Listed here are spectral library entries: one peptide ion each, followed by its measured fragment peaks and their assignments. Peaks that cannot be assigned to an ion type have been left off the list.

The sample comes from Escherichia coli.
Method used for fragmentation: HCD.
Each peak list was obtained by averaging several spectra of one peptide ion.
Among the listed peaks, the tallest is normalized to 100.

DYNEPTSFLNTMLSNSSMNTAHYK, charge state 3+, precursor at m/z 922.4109
1. mz[216.098] = 18 (internal-NT)
2. mz[226.082] = 23 (internal-NE-H2O)
3. mz[244.092] = 31 (internal-NE)
4. mz[251.102] = 100 (a2)
5. mz[278.113] = 9 (internal-YN)
6. mz[279.097] = 36 (b2)
7. mz[310.176] = 10 (y2)
8. mz[393.140] = 28 (b3)
9. mz[447.233] = 20 (y3)
10. mz[522.183] = 15 (b4)
11. mz[733.361] = 10 (y6)
12. mz[951.437] = 14 (y8)
13. mz[1038.459] = 10 (y9)
14. mz[1114.017] = 10 (y20-NH3++)
15. mz[1122.519] = 12 (y20++)
16. mz[1123.035] = 14 (y20++ isotope)
17. mz[1152.511] = 20 (y10)
18. mz[1239.541] = 43 (y11)
19. mz[1352.624] = 26 (y12)
20. mz[1483.658] = 14 (y13)
21. mz[1584.716] = 12 (y14)
22. mz[1698.771] = 17 (y15)
Est. probability: 99%

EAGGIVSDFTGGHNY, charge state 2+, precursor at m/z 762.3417
1. mz[102.055] = 23 (a1)
2. mz[110.071] = 100 (H immonium)
3. mz[120.081] = 58 (F immonium)
4. mz[136.076] = 34 (Y immonium)
5. mz[143.118] = 24 (internal-GI-CO)
6. mz[171.113] = 15 (internal-GI)
7. mz[173.092] = 42 (a2)
8. mz[183.077] = 30 (b2-H2O)
9. mz[201.087] = 17 (b2)
10. mz[228.135] = 21 (internal-GGI)
11. mz[240.098] = 22 (b3-H2O)
12. mz[297.120] = 35 (b4-H2O)
13. mz[315.131] = 37 (b4)
14. mz[433.183] = 34 (y3)
15. mz[547.226] = 21 (y5)
16. mz[648.275] = 18 (y6)
17. mz[997.399] = 20 (y9)
Est. probability: 99%

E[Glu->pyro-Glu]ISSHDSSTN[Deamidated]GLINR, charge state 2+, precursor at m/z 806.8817
1. mz[110.071] = 100 (H immonium)
2. mz[112.087] = 10 (R-NH3 immonium)
3. mz[158.093] = 9 (y1-NH3)
4. mz[175.119] = 52 (y1)
5. mz[197.104] = 9 (internal-SH-CO)
6. mz[197.129] = 14 (a2)
7. mz[201.124] = 6 (internal-IS)
8. mz[225.099] = 14 (internal-SH)
9. mz[253.094] = 17 (internal-HD)
10. mz[272.136] = 13 (y2-NH3)
11. mz[289.163] = 12 (y2)
12. mz[312.157] = 7 (b3)
13. mz[508.252] = 34 (a5)
14. mz[518.236] = 7 (b5-H2O)
15. mz[536.251] = 14 (b5)
16. mz[572.352] = 93 (y5)
17. mz[607.795] = 10 (y11++)
18. mz[651.272] = 30 (b6)
19. mz[687.380] = 23 (y6)
20. mz[738.310] = 10 (b7)
21. mz[788.429] = 13 (y7)
22. mz[875.465] = 15 (y8)
23. mz[962.488] = 39 (y9)
24. mz[1059.513] = 7 (y10-H2O)
25. mz[1077.519] = 43 (y10)
26. mz[1214.585] = 9 (y11)
Est. probability: 99%

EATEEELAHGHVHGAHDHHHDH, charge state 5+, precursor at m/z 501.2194
1. mz[173.093] = 68 (a2)
2. mz[183.077] = 83 (b2-H2O)
3. mz[203.103] = 99 (internal-TE-CO)
4. mz[209.104] = 36 (internal-AH)
5. mz[213.088] = 51 (internal-TE-H2O)
6. mz[231.098] = 100 (internal-TE)
7. mz[241.083] = 60 (internal-EE-H2O)
8. mz[259.093] = 47 (internal-EE)
9. mz[271.105] = 69 (y2)
10. mz[273.115] = 36 (y4++)
11. mz[275.126] = 42 (internal-HH)
12. mz[284.125] = 36 (b3-H2O)
13. mz[341.645] = 67 (y5++)
14. mz[408.163] = 60 (y3)
15. mz[443.219] = 49 (internal-EELA)
16. mz[498.217] = 27 (y13+++)
17. mz[522.713] = 31 (y9-H2O++)
18. mz[531.718] = 44 (y9++)
19. mz[543.904] = 55 (y14+++)
20. mz[545.224] = 47 (y4)
21. mz[567.583] = 30 (y15+++)
22. mz[600.247] = 32 (y10++)
23. mz[605.278] = 23 (y16+++)
24. mz[682.281] = 29 (y5)
25. mz[691.305] = 22 (y18+++)
26. mz[737.817] = 35 (y13-H2O++)
27. mz[746.823] = 45 (y13++)
Est. probability: 99%

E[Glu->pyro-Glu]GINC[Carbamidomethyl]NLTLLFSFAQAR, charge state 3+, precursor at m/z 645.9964
1. mz[120.081] = 100 (F immonium)
2. mz[175.119] = 12 (y1)
3. mz[233.165] = 6 (internal-LF-CO)
4. mz[246.156] = 7 (y2)
5. mz[254.150] = 12 (a3)
6. mz[261.158] = 6 (internal-LF)
7. mz[282.145] = 5 (b3)
8. mz[368.192] = 5 (a4)
9. mz[374.215] = 12 (y3)
10. mz[396.187] = 18 (b4)
11. mz[445.251] = 43 (y4)
12. mz[556.218] = 23 (b5)
13. mz[592.320] = 43 (y5)
14. mz[653.230] = 5 (b6-NH3)
15. mz[670.259] = 9 (b6)
16. mz[679.352] = 84 (y6)
17. mz[766.317] = 5 (b7-NH3)
18. mz[783.344] = 34 (b7)
19. mz[808.411] = 6 (y7-H2O)
20. mz[826.420] = 76 (y7)
21. mz[866.380] = 21 (b8-H2O)
22. mz[884.391] = 8 (b8)
23. mz[939.505] = 21 (y8)
24. mz[979.468] = 7 (b9-H2O)
25. mz[1052.592] = 8 (y9)
26. mz[1153.631] = 5 (y10)
Est. probability: 99%